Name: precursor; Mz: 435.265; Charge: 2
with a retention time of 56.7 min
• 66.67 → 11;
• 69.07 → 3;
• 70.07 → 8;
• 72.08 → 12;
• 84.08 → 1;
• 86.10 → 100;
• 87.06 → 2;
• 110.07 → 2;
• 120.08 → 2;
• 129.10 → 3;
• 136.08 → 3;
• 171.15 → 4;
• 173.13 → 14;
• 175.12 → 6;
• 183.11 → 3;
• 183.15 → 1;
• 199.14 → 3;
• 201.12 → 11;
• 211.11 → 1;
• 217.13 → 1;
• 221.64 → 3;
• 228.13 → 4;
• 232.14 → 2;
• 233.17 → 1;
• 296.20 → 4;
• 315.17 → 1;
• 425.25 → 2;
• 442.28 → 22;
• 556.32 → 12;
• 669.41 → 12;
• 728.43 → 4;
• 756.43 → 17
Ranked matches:
  ISLNPLGR (confidence 99%)
Elemental formula: C38H68N12O11
Monoisotopic mass: 868.5131 Da
Explained intensity: 80%
Cleavages seen: 6 of 7
Protein's organism: Paracoccus denitrificans
Ion assignments:
y1 175.12
y2 232.14
y4 442.28
y4(2+) 221.64
y5 556.32
y6 669.41
y7 756.43
b2 201.12
y4-17 425.25
b2-18 183.11
b3-18 296.20
a2 173.13
int LN 228.13
int SLN 315.17
imm P 70.07
imm L/I 86.10
imm N 87.06

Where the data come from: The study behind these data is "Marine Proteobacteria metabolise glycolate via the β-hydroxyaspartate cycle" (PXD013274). Sample: Paracoccus denitrificans PD1222. Sample conditions: strain: PD1222; material: cells; time: mid-exponential phase; extract: SDS lysate, tryptic peptides (SP3). The digesting enzyme was trypsin. Data were collected on Q Exactive.